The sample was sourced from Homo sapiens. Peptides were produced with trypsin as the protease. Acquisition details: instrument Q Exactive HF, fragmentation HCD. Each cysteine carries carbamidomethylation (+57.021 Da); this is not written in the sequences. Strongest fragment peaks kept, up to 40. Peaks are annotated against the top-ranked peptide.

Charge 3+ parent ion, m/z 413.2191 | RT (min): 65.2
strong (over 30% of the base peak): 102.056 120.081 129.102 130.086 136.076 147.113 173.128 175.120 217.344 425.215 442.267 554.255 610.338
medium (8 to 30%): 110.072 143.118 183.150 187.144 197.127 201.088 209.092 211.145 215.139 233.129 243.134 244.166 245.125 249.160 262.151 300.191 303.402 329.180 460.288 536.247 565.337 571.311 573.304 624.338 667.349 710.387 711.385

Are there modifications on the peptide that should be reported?
No, none.

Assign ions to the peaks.
| m/z | ion |
|---|---|
| 175.120 | y1 |
| 262.151 | y2 |
| 425.215 | y3 |
| 554.255 | y4 |
| 667.349 | y5 |
| 329.180 | b3 |
| 442.267 | b4 |
| 571.311 | b5 |
| 245.125 | y2-NH3 |
| 536.247 | y4-H2O |
| 102.056 | E immonium |
| 136.076 | Y immonium |

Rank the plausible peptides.
KAEIELEYSR (high)

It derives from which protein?
SLIT-ROBO Rho GTPase-activating protein 3 (SRGAP3, O43295), residues 56 to 65.

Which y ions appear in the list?
y1, y2, y3, y4 and y5.

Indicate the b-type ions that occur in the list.
b3, b4 and b5.

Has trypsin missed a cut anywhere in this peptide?
1, on the C-terminal side of K1.